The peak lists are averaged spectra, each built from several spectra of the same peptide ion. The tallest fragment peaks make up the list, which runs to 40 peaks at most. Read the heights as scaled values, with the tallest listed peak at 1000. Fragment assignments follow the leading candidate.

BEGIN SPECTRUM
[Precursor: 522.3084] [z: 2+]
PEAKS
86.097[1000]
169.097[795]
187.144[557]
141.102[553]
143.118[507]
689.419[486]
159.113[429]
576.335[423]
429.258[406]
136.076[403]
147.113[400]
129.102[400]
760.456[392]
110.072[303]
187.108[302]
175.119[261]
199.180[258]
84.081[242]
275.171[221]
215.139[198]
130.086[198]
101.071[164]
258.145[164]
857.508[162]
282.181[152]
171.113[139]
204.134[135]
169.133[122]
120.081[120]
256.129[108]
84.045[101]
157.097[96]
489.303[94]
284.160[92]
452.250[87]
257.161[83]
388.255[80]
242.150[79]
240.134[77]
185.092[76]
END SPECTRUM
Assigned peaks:
147.113: y1 +K
275.171: y2 +Q
388.255: y3 +L
489.303: y4 +T
576.335: y5 +S
689.419: y6 +I
760.456: y7 +A
857.508: y8 +P
429.258: y8++
187.108: b2 +VS
284.160: b3 +P
129.102: y1-H2O
130.086: y1-NH3
257.161: y2-H2O
258.145: y2-NH3
169.097: b2-H2O
159.113: a2
157.097: int(SP-CO)
185.092: int(SP)
187.144: int(TL-CO)
215.139: int(TL)
242.150: int(LQ)
256.129: int(SPA)
282.181: int(PAI)
84.045: Imm-Q-NH3
84.081: Imm-K-NH3
86.097: Imm-L/I
101.071: Imm-Q
Candidate: VSPAISTLQK, very high, 99%
Modified residues: none
Theoretical neutral mass: 1042.6023 Da
Species: Escherichia coli

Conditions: Sample from Escherichia coli. These are HCD spectra.